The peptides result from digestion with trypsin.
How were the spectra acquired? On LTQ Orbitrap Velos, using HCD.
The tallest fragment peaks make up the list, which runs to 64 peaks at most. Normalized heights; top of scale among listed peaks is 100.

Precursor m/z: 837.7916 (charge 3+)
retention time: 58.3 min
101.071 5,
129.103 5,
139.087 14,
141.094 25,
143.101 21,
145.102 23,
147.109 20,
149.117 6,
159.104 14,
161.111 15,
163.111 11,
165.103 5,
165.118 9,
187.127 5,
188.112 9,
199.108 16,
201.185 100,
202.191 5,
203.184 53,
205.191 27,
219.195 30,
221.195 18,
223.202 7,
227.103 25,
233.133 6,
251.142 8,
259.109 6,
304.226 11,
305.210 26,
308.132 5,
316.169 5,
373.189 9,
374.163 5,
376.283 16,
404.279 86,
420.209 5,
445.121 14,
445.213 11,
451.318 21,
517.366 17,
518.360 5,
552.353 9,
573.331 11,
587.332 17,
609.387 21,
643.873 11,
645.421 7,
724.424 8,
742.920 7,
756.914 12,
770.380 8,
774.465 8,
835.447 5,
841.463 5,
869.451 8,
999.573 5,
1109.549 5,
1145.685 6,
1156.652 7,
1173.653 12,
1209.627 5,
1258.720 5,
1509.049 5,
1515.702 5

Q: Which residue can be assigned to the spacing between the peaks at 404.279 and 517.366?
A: The match is leucine or isoleucine (L/I): gap 113.087, residue mass 113.084.

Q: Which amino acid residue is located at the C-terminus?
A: Lysine, written K.

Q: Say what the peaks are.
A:
* 451.318 = y1
* 552.353 = y2
* 609.387 = y3
* 724.424 = y4
* 869.451 = y13^2
* 404.279 = b1
* 517.366 = b2
* 645.421 = b3
* 774.465 = b4
* 1173.653 = b8
* 587.332 = b8^2
* 643.873 = b9^2
* 756.914 = b11^2
* 835.447 = y5-NH3
* 376.283 = a1
* 101.071 = Q immonium
* 305.210 = whole tag
* 518.360 = b2+i

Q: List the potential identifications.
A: [iTRAQ8plex]-VIQEGRGELPEFQDGTK[iTRAQ8plex] [0.99]

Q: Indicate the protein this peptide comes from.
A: AH receptor-interacting protein (Aip, Q5FWY5, Rattus norvegicus), residues 17 to 33.

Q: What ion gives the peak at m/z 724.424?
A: m/z 724.424 is due to y4, that is, the last 4 residues (DGTK), charge 1+.

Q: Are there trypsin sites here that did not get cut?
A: Missed sites: 1, after R6.

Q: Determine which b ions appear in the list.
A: b1, b2, b3, b4, b8, b9 and b11.